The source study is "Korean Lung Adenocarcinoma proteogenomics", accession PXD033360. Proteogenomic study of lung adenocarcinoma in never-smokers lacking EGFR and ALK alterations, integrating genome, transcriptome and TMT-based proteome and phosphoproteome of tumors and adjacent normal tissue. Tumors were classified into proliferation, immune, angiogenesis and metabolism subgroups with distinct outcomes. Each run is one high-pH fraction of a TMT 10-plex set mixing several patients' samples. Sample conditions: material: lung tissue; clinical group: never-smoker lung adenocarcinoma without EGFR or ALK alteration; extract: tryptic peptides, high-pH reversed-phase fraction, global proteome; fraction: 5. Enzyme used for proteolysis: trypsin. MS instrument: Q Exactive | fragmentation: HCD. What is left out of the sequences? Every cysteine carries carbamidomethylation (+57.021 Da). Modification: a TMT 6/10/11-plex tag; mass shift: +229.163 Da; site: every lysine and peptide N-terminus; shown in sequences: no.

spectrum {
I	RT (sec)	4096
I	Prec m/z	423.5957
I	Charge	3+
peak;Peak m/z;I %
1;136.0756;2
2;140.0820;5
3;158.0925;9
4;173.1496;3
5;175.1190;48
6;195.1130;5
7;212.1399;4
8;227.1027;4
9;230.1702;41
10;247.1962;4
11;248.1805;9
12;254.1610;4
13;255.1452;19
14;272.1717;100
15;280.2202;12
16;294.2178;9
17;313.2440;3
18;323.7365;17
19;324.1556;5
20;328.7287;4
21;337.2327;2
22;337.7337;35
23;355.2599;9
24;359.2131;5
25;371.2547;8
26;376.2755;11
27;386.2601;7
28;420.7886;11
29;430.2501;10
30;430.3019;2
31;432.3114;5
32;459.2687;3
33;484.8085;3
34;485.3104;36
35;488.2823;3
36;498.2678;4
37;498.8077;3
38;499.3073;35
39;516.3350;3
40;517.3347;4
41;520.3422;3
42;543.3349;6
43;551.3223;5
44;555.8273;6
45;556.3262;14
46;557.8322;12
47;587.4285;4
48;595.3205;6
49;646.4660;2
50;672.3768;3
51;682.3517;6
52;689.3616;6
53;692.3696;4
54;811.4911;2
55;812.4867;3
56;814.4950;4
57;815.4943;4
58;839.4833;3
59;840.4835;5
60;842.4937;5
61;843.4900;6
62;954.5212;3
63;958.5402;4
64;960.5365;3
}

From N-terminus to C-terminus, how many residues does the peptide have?
The peptide has 7 residues.

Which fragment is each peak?
175.1190 = y1, 272.1717 = y2, 498.2678 = y4, 595.3205 = y5, 682.3517 = y6, 587.4285 = b1, 294.2178 = b1++, 337.7337 = b2++, 386.2601 = b3++, 499.3073 = b5++, 158.0925 = y1-NH3, 254.1610 = y2-H2O, 255.1452 = y2-NH3, 328.7287 = b2-H2O++, 646.4660 = a2, 195.1130 = internal PP, 227.1027 = internal PE, 324.1556 = internal PPE, 230.1702 = tag ion

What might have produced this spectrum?
KSPPEPR
Estimated confidence: good, 95%